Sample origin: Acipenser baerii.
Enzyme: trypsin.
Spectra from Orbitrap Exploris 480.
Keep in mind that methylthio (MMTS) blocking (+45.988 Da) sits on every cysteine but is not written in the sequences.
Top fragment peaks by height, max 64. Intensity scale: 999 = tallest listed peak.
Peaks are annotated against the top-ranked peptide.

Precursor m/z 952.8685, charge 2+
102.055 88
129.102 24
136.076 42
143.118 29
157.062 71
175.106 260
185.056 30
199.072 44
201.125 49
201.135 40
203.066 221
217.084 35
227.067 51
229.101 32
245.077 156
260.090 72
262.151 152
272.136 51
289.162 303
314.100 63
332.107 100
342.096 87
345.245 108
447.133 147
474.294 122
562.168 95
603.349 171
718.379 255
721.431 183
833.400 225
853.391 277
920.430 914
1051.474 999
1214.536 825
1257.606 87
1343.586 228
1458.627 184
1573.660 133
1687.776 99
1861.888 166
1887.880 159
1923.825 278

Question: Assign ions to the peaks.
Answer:
imm E: 102.055
imm Y: 136.076
b2-18: 185.056
b2: 203.066
N(deam)E-28 internal: 217.084
N(deam)E-18 internal: 227.067
N(deam)E internal: 245.077
y2: 262.151
b3-18: 314.100
b3: 332.107
b4: 447.133
b5: 562.168
y5: 603.349
y6: 718.379
y7: 833.400
y8: 920.430
y9: 1051.474
y10: 1214.536
y11: 1343.586
y12: 1458.627
y13: 1573.660

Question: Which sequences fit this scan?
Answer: SN(deam)EDDEYMSDDEIVSR
How sure: confident, 98%